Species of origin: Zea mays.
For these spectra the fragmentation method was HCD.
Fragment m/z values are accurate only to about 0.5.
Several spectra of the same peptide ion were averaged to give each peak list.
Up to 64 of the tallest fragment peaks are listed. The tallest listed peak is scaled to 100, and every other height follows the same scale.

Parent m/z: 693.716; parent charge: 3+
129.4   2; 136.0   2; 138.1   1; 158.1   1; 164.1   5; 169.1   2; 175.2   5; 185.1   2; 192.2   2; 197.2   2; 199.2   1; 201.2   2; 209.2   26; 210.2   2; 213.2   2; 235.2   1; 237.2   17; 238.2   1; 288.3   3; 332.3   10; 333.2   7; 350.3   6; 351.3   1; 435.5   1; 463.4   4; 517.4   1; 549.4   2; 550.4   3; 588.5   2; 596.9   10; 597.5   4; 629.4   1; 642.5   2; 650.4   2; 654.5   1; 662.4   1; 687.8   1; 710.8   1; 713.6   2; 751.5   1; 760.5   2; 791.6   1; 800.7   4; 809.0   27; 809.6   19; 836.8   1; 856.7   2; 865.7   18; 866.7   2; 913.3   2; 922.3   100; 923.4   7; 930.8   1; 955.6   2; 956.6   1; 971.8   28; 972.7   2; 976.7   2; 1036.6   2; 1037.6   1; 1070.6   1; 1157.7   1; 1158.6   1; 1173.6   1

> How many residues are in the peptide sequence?
Length: 18 residues.

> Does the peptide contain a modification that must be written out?
None to report.

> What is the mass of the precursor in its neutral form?
Computed: 2078.126 Da. Method: (m/z − 1.00728) × 3.

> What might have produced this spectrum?
1. HVLLPVLDRNPYLSEGTR [near certain, 99%]

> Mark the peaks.
175.2 → y1
1036.6 → y9
596.9 → y10 2+
760.5 → y13 2+
809.0 → y14 2+
865.7 → y15 2+
922.3 → y16 2+
971.8 → y17 2+
237.2 → b2
350.3 → b3
463.4 → b4
809.6 → b14 2+
856.7 → y15-H2O 2+
332.3 → b3-H2O
209.2 → a2
351.3 → b3 13C
1037.6 → y9 13C